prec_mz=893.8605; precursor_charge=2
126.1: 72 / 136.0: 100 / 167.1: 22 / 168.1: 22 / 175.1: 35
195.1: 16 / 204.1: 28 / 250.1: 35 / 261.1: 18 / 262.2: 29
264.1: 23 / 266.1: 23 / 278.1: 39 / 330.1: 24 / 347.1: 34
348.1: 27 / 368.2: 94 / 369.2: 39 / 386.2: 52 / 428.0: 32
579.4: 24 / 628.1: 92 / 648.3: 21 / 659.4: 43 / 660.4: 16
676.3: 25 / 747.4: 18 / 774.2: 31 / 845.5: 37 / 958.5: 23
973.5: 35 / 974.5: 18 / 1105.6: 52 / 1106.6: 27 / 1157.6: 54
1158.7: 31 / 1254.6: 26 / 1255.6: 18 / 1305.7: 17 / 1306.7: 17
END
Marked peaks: 175.1 (y1); 262.2 (y2); 648.3 (y5); 747.4 (y6); 973.5 (y8); 1157.6 (y10); 579.4 (y10^2+); 1254.6 (y11); 628.1 (y11^2+); 676.3 (y12^2+); 974.5 (y8 13C); 1158.7 (y10 13C); 1255.6 (y11 13C)
Assignment: S[Phospho]TS[Phospho]PPPSPEVWAESR - weak or ST[Phospho]S[Phospho]PPPSPEVWAESR - weak or S[Phospho]T[Phospho]SPPPSPEVWAESR - very weak
The peaks do not settle the modification site.
From protein: Dematin (Dmtn, Q9WV69) | Location: 90-104 | Taxon: Mus musculus | Measured neutral mass: 1785.706 Da

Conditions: Sample species: Mus musculus. The instrument was Orbitrap Fusion Lumos. The fragment scans are low resolution (about ±0.5 m/z).